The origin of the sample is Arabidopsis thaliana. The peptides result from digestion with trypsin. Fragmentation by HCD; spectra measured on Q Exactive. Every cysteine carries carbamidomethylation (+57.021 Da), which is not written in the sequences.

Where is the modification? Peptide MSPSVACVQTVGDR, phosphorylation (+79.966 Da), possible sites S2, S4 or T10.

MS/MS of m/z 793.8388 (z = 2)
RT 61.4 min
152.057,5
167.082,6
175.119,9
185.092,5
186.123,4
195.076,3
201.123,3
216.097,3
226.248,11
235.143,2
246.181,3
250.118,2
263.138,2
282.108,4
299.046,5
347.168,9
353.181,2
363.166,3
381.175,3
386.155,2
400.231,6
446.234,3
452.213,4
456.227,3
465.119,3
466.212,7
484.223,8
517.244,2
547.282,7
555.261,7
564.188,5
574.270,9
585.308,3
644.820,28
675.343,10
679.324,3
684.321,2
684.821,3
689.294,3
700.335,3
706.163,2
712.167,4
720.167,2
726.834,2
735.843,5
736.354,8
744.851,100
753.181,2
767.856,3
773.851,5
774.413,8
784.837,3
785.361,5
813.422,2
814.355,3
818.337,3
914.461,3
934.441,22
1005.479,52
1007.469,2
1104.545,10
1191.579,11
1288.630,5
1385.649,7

y12^2 at 644.820, y11 at 1191.579 and y12 at 1288.630: consistent with S2, not with S4. y12^2 at 644.820, y8 at 934.441 and y9 at 1005.479: consistent with S2, not with T10. Site: S2. Peptide: MS[Phospho]PSVACVQTVGDR.

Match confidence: high
Annotation: internal PS-H2O = 167.08; y1 = 175.12; internal PS = 185.09; internal TV = 201.12; b2 = 299.05; y3 = 347.17; y4 = 446.23; b4-H2O = 465.12; b5-H3PO4 = 484.22; y5 = 547.28; b6-H3PO4 = 555.26; b5-H2O = 564.19; y12^2 = 644.82; y6 = 675.34; y13-H3PO4^2 = 679.32; precursor-H3PO4^2 = 744.85; y7 = 774.41; precursor-H2O^2 = 784.84; b8-H3PO4 = 814.36; y8 = 934.44; y9 = 1005.48; y10 = 1104.55; y11 = 1191.58; y12 = 1288.63